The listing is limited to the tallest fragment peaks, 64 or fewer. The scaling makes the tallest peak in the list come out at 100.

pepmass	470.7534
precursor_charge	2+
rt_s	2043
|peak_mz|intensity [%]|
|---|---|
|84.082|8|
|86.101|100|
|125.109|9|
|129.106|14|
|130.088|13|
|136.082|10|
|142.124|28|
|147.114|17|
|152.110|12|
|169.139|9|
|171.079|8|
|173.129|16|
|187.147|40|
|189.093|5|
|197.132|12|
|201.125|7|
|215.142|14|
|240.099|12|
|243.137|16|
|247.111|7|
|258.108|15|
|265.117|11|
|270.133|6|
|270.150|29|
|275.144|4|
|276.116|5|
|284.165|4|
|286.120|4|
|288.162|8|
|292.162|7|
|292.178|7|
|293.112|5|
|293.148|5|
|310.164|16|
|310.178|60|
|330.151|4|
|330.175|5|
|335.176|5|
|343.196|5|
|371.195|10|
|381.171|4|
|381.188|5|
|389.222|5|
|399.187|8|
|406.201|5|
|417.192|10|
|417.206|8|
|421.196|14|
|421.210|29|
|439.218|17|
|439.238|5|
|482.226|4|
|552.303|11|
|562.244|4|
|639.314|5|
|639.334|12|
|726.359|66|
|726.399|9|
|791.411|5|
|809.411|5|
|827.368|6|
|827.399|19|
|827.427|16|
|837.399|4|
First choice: LTSSIEYK [50%] or LTSSLEYK [50%]
Ion assignments for the first candidate:
m/z 726.359: y6
m/z 310.178: y2
m/z 187.147: a2
m/z 421.210: y3-H2O
m/z 439.218: y3
m/z 147.114: y1
m/z 827.427: y7
m/z 215.142: b2
m/z 130.088: y1-NH3
m/z 639.334: y5
m/z 197.132: b2-H2O
m/z 552.303: y4
m/z 371.195: b4-H2O
m/z 84.082: immonium K-NH3
m/z 809.411: y7-H2O
m/z 406.201: internal IEY
m/z 293.148: y2-NH3
m/z 284.165: b3-H2O

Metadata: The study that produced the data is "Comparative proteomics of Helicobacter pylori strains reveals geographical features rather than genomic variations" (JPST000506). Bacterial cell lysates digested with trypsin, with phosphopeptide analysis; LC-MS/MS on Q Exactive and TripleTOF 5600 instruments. The sample: organism: Helicobacter pylori. Enzymatic digestion was performed using trypsin.